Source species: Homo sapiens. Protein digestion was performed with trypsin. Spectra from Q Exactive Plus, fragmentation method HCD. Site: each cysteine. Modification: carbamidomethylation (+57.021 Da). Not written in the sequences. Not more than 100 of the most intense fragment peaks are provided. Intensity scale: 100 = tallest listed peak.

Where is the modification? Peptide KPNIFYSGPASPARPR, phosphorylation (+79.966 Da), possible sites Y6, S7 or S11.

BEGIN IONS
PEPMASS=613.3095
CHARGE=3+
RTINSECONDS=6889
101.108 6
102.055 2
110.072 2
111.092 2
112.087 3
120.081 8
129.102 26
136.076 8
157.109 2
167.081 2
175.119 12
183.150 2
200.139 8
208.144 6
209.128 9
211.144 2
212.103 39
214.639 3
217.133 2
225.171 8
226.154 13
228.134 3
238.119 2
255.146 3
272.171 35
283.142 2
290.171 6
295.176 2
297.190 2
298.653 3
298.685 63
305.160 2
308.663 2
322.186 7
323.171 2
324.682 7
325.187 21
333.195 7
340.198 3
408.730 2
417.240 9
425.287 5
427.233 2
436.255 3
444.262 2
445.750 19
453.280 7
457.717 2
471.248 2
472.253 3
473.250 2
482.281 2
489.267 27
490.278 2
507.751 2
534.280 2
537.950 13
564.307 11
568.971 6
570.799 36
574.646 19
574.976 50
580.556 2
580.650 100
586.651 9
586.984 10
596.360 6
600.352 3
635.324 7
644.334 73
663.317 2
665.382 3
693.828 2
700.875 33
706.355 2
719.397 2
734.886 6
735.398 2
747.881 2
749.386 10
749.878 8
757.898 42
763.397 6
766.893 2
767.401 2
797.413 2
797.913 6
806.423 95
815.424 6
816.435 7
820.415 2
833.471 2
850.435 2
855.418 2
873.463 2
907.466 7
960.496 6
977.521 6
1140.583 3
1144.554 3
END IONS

It sits on S11: KPNIFYSGPAS(ph)PARPR. What is seen for b7 at 850.435 and b8 at 907.466 fits S11 and does not fit S7. S11 fits b7 at 850.435 and b8 at 907.466; the alternative, Y6, fails to.

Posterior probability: 0.99
Ion assignments:
ion	m/z
a1	101.11
imm(R-NH3)	112.09
imm(F)	120.08
imm(Y)	136.08
y1-H2O	157.11
y1	175.12
int NI-CO	200.14
b2-H2O	208.14
b2-NH3	209.13
int PN	212.10
y3++	214.64
b2	226.15
int NI	228.13
y2-NH3	255.15
y2	272.17
y5-NH3++	290.17
y5++	298.69
b3-H2O	322.19
b3-NH3	323.17
int PNI	325.19
y6-H3PO4++	333.20
b3	340.20
y8-H3PO4++	417.24
a4	425.29
b4-NH3	436.26
y9-H3PO4++	445.75
b4	453.28
y8-NH3++	457.72
int PNIF	472.25
y4-NH3	482.28
y10-H3PO4++	489.27
y11-H3PO4++	570.80
precursor-H3PO4+++	580.65
y5	596.36
b5	600.35
y12-H3PO4++	644.33
y6-H3PO4	665.38
y13-H3PO4++	700.88
b14-H3PO4++	734.89
y13++	749.88
y14-H3PO4++	757.90
y15-H3PO4++	806.42
y8-H3PO4	833.47
b7	850.44
y15++	855.42
b8	907.47
y10-H3PO4	977.52
y11-H3PO4	1140.58